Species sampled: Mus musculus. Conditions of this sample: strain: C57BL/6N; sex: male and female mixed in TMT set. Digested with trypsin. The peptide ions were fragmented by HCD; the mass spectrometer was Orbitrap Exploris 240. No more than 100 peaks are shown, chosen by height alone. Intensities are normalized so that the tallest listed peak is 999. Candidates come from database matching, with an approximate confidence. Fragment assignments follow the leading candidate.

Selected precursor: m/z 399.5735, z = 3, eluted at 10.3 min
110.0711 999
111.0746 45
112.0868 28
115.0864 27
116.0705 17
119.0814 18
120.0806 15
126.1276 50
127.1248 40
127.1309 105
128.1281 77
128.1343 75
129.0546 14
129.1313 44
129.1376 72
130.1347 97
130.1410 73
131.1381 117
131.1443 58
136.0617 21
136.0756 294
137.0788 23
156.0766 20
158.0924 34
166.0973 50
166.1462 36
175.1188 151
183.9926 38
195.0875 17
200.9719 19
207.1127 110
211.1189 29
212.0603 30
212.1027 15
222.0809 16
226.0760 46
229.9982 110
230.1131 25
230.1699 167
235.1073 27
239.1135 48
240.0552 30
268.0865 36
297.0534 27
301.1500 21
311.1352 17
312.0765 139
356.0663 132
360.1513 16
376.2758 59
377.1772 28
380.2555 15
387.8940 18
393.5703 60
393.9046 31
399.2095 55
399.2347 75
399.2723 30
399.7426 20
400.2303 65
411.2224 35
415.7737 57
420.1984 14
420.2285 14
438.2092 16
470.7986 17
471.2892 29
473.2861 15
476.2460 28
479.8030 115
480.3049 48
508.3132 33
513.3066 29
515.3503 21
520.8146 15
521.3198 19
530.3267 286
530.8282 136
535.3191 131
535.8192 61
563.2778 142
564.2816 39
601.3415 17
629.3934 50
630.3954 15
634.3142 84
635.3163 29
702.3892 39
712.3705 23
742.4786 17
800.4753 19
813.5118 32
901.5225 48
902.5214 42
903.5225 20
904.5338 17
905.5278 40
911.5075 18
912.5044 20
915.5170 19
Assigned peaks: [(376.2758, "y1"), (380.2555, "y4++"), (415.7737, "y5++"), (479.8030, "y6++"), (530.3267, "y7++"), (239.1135, "b2"), (438.2092, "b4"), (411.2224, "b7++"), (515.3503, "y2-NH3"), (629.3934, "y3-NH3"), (742.4786, "y4-NH3"), (813.5118, "y5-NH3"), (471.2892, "y6-NH3++"), (521.3198, "y7-H2O++"), (420.1984, "b4-H2O"), (211.1189, "a2"), (393.5703, "precursor-H2O+++"), (212.1027, "int. TQ-H2O"), (230.1131, "int. TQ"), (301.1500, "int. TQA"), (110.0711, "imm(H)"), (112.0868, "imm(R-NH3)"), (230.1699, "tag ion"), (126.1276, "tag reporter"), (127.1248, "tag reporter"), (127.1309, "tag reporter"), (128.1281, "tag reporter"), (128.1343, "tag reporter"), (129.1313, "tag reporter"), (129.1376, "tag reporter"), (130.1347, "tag reporter"), (130.1410, "tag reporter"), (131.1381, "tag reporter"), (131.1443, "tag reporter"), (111.0746, "imm(H) iso1"), (393.9046, "precursor-H2O+++ iso1"), (480.3049, "y6++ iso1"), (530.8282, "y7++ iso1"), (630.3954, "y3-NH3 iso1")]
Top hit: HTQALNRK(tmt)
Confidence in the match: near certain
Elemental formula: C48[13C]4H90N17[15N]O14
Monoisotopic mass: 1195.6988 Da
Precursor mass error: -0.1 ppm
Explained intensity: 54%
Bonds covered: 5 of 7
Organism: Mus musculus
Precursor neutral mass: 1195.699 Da
Residues whose order the peaks leave open: L5-R7